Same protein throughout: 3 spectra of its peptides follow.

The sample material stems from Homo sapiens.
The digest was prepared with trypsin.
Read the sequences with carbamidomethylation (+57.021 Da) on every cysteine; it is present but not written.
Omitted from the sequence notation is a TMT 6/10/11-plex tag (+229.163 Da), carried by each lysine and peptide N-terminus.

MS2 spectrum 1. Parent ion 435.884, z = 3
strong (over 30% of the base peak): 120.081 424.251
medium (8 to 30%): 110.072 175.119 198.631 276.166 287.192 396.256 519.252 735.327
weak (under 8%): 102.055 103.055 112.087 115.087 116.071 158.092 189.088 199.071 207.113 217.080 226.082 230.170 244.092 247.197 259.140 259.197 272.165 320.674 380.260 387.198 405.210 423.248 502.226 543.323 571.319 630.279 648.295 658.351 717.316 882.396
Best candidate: GHFSENETR
Assignment confidence: very high, 99%
Identified fragments: 102.06 imm. E, 110.07 imm. H, 112.09 imm. R-NH3, 120.08 imm. F, 158.09 y1-NH3, 175.12 y1, 189.09 SE-CO internal, 199.07 SE-H2O internal, 217.08 SE internal, 226.08 EN-H2O internal, 230.17 tag ion, 244.09 EN internal, 259.14 y2-NH3, 259.20 a1, 276.17 y2, 287.19 b1, 320.67 b4-H2O++, 387.20 y3-H2O, 396.26 a2, 405.21 y3, 424.25 b2, 502.23 y4-NH3, 519.25 y4, 543.32 a3, 571.32 b3, 630.28 y5-H2O, 648.30 y5, 658.35 b4, 717.32 y6-H2O, 735.33 y6, 882.40 y7

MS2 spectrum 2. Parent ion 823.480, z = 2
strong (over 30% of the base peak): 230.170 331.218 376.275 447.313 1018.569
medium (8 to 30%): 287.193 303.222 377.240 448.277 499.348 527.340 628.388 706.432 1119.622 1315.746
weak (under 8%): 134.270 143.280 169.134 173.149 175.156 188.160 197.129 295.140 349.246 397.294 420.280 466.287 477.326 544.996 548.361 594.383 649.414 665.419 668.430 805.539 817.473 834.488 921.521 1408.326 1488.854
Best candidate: TPVTPSQGTATK
Assignment confidence: very high, 99%
Identified fragments: 169.13 PV-CO internal, 197.13 PV internal, 230.17 tag ion, 303.22 a1, 331.22 b1, 376.28 y1, 477.33 y2, 499.35 a3, 527.34 b3, 548.36 y3, 628.39 b4, 649.41 y4, 706.43 y5, 834.49 y6, 921.52 y7, 1018.57 y8, 1119.62 y9, 1315.75 y11

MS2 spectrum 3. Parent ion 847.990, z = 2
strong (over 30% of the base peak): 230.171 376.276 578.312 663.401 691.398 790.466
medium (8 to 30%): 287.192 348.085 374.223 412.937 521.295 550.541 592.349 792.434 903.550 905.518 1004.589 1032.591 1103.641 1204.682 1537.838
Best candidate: GSFGIVIEATDK
Assignment confidence: very high, 99%
Identified fragments: 230.17 tag ion, 287.19 b1, 374.22 b2, 376.28 y1, 521.30 b3, 578.31 b4, 592.35 y3, 663.40 y4, 691.40 b5, 790.47 b6, 792.43 y5, 903.55 b7, 905.52 y6, 1004.59 y7, 1032.59 b8, 1103.64 b9, 1204.68 b10

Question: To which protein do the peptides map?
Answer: Serine/threonine-protein kinase 33 (STK33, Q9BYT3).

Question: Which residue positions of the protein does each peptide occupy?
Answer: GSFGIVIEATDK (125-136), GHFSENETR (208-216), TPVTPSQGTATK (488-499).

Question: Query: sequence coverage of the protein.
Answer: 6% of the protein: 33 of 514 residues.